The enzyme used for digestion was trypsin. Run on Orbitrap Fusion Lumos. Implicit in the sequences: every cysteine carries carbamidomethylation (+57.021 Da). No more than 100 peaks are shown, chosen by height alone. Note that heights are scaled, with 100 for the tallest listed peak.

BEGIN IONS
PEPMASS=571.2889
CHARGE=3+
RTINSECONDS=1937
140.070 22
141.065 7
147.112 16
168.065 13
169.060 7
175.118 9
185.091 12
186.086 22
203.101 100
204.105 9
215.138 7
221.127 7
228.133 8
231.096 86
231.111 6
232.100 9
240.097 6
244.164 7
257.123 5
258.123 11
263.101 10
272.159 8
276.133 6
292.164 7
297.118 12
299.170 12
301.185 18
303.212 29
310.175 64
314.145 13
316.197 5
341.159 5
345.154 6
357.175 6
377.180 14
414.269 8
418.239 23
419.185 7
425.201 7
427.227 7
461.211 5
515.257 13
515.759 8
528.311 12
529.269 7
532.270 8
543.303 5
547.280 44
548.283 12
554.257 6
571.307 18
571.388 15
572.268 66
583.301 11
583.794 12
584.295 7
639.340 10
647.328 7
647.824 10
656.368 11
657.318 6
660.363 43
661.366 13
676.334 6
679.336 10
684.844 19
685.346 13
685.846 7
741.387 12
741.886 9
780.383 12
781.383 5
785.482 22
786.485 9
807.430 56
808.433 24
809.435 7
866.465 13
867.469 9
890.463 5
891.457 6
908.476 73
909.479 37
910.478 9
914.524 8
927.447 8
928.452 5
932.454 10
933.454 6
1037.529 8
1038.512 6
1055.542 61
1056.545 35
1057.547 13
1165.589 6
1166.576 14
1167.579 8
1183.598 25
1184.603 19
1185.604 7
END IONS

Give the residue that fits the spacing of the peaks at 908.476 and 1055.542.
Spacing 147.066 -> phenylalanine (F), residue mass 147.068.

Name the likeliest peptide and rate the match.
1. TEIGQQFTFIEDRK [firm]

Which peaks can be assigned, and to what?
y1+ (147.112), y2+ (303.212), y3+ (418.239), y4+ (547.280), y5+ (660.363), y6+ (807.430), y7+ (908.476), y8+ (1055.542), y9+ (1183.598), y11++ (684.844), y12++ (741.387), b2+ (231.096), b6+ (657.318), b10+ (1165.589), y4-H2O+ (529.269), y7-H2O+ (890.463), y7-NH3+ (891.457), y8-H2O+ (1037.529), y8-NH3+ (1038.512), y9-NH3+ (1166.576), y9-H2O++ (583.301), y9-NH3++ (583.794), y10-H2O++ (647.328), y10-NH3++ (647.824), y11-NH3++ (676.334), a2+ (203.101), GQ internal (186.086), QQ internal (257.123), QF internal (276.133), IGQ internal (299.170), GQQ internal (314.145), QFT internal (377.180), IGQQ internal (427.227), GQQF internal (461.211), a2+ M+1 (204.105), b2+ M+1 (232.100), y4+ M+1 (548.283), y9-NH3++ M+1 (584.295), y5+ M+1 (661.366), y11++ M+1 (685.346), y11++ M+2 (685.846), y12++ M+1 (741.886), y6+ M+1 (808.433), y6+ M+2 (809.435), y7+ M+1 (909.479), y7+ M+2 (910.478), y8+ M+1 (1056.545), y8+ M+2 (1057.547), y9-NH3+ M+1 (1167.579), y9+ M+1 (1184.603), y9+ M+2 (1185.604)

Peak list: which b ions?
b2, b6 and b10.

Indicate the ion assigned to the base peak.
The signal at m/z 203.101 corresponds to a2+, namely the first 2 residues (TE), charge 1+, minus CO.

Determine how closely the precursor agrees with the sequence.
The expected m/z is 571.2932, making the error -7.5 ppm.